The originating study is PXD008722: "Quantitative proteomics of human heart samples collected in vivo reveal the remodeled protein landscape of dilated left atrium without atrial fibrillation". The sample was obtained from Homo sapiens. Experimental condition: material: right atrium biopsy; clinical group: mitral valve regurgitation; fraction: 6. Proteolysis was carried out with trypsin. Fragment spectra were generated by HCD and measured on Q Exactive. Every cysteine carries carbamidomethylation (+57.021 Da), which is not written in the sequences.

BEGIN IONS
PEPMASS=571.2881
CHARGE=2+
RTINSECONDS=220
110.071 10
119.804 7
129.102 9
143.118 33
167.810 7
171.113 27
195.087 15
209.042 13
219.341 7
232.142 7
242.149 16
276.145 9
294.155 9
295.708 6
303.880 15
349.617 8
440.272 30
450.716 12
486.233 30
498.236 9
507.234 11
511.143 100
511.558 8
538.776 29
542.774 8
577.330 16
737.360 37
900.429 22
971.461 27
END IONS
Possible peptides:
1) GLAYCHHRK | 99%
PTMs: only the fixed ones | Monoisotopic mass: 1140.5611 Da | Error: +0.5 ppm | Share of listed intensity explained: 53% | Bonds covered: 7 of 8 | Protein: Cyclin-dependent kinase 18 (CDK18, Q07002) | Position in protein: 252-260 | Measured neutral mass: 1140.562 Da
Annotation: 110.071 imm H; 129.102 y1-H2O; 143.118 a2; 171.113 b2; 242.149 b3; 440.272 y3; 450.716 y6(2+); 486.233 y7(2+); 498.236 b8(2+); 542.774 y8(2+); 577.330 y4; 737.360 y5; 900.429 y6; 971.461 y7